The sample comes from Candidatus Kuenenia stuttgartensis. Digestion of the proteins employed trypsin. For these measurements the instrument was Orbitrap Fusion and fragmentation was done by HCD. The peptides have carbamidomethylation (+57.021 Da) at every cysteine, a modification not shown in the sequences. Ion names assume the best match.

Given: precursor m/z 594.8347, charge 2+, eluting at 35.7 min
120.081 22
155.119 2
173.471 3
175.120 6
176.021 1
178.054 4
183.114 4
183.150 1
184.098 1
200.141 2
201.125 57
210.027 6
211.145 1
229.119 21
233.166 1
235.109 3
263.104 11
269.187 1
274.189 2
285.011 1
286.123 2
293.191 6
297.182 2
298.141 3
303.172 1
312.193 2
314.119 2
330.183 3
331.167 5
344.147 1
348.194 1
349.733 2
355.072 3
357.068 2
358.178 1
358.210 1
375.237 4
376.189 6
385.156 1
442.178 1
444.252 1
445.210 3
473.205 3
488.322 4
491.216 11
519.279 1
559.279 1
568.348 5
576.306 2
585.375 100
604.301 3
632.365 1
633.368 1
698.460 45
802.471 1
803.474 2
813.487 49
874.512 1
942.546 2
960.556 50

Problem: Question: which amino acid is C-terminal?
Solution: Residue: arginine (R).

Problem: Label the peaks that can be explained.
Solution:
m/z 175.120: y1+
m/z 274.189: y2+
m/z 375.237: y3+
m/z 488.322: y4+
m/z 585.375: y5+
m/z 293.191: y5++
m/z 698.460: y6+
m/z 349.733: y6++
m/z 813.487: y7+
m/z 960.556: y8+
m/z 229.119: b2+
m/z 376.189: b3+
m/z 491.216: b4+
m/z 604.301: b5+
m/z 358.210: y3-NH3+
m/z 568.348: y5-NH3+
m/z 942.546: y8-H2O+
m/z 358.178: b3-H2O+
m/z 473.205: b4-H2O+
m/z 201.125: a2+
m/z 348.194: a3+
m/z 576.306: a5+
m/z 183.150: internal LP-CO
m/z 211.145: internal LP
m/z 235.109: internal FD-CO
m/z 263.104: internal FD
m/z 312.193: internal PLT
m/z 120.081: imm. F

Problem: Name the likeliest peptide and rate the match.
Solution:
#1 N(+0.98)LFDLPLTVR 98%